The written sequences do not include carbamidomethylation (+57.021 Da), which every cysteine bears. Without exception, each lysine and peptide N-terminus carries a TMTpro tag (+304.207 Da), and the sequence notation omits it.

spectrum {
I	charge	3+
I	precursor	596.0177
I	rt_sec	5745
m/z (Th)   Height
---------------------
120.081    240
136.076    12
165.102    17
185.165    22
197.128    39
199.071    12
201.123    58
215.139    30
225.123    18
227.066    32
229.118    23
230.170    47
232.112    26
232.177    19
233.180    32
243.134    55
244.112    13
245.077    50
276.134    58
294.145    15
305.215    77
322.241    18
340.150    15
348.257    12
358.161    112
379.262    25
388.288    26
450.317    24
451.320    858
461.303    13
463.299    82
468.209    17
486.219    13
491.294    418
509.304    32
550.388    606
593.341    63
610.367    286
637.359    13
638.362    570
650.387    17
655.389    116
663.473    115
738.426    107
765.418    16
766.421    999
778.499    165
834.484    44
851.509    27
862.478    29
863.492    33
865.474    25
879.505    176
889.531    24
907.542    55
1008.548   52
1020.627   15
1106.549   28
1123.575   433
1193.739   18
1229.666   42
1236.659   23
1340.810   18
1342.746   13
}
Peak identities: 766.421 [b3], 451.320 [y1], 550.388 [y2], 638.362 [b2], 1123.575 [b6], 491.294 [b1], 610.367 [a2], 120.081 [imm(F)], 879.505 [b4], 778.499 [y4], 663.473 [y3], 358.161 [int(LED)], 738.426 [a3], 463.299 [a1], 305.215 [whole tag], 201.123 [int(DL-CO)], 276.134 [int(FQ)], 907.542 [y5], 243.134 [int(LE)], 1008.548 [b5], 245.077 [int(ED)], 227.066 [int(ED-H2O)], 215.139 [int(LE-CO)], 862.478 [b4-NH3], 1106.549 [b6-NH3], 851.509 [a4], 889.531 [y5-H2O], 1236.659 [b7], 229.118 [int(DL)], 225.123 [int(LE-H2O)], 1020.627 [y6], 340.150 [int(LED-H2O)], 486.219 [int(QLED)]
Candidates, best first:
1. WFQLEDLVK, 99%
Mods: only the fixed ones | Elemental formula: C73[13C]14H134N14[15N]4O21 | Matched intensity: 87% | Cleavages seen: 8 of 8 | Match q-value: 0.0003 | Precursor neutral mass: 1785.031 Da

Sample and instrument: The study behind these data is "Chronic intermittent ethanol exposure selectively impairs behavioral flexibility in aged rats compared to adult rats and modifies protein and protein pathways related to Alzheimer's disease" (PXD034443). The origin of the sample is Rattus norvegicus. Recorded for this sample: material: hippocampus; time: aged (70 weeks old at start); tmt mix: ethanol gavage and water gavage rats; fraction: 15. Cleaved with trypsin. Instrument of acquisition: Q Exactive HF.